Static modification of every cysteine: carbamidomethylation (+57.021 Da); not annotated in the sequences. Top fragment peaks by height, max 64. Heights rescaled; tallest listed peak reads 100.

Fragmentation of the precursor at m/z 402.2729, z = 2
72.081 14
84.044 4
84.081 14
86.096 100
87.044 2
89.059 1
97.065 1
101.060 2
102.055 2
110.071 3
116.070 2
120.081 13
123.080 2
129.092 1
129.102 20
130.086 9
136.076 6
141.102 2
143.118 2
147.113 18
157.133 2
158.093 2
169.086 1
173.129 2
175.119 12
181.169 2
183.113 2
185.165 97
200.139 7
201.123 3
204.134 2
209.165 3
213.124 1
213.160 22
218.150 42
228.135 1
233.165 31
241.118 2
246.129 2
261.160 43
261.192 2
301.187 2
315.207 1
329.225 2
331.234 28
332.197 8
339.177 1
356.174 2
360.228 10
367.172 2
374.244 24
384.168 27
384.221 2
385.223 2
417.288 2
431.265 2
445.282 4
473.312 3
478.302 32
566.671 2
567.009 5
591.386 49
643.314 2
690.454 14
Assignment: LVIFLAK
Confidence: confident
Close rivals: none
PTMs: none
Molecular formula: C41H70N8O8
Calculated monoisotopic mass: 802.5317 Da
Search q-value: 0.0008
Source protein: Peroxisomal membrane protein PMP30B (KIW84_075080, A0A9D4ZXN0)
Precursor neutral mass: 802.531 Da
Residues the ladder does not order: none
Ion assignments: 72.081 = Imm-V; 84.081 = Imm-K-NH3; 86.096 = Imm-L/I; 120.081 = Imm-F; 129.102 = y1-H2O; 130.086 = y1-NH3; 147.113 = y1; 185.165 = a2; 200.139 = y2-H2O; 201.123 = y2-NH3; 213.160 = b2; 218.150 = y2; 233.165 = int(IF-CO); 261.160 = int(IF); 331.234 = y3; 332.197 = int(FLA); 360.228 = int(VIF); 374.244 = int(IFL); 445.282 = int(IFLA); 473.312 = b4; 478.302 = y4; 591.386 = y5; 690.454 = y6

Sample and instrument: The sample originates from Lathyrus oleraceus. Sample conditions: material: chloroplast membrane fraction; extract: sucrose gradient membrane fraction, in-gel tryptic digest. Proteolysis: trypsin. The measurements were made on Orbitrap Eclipse.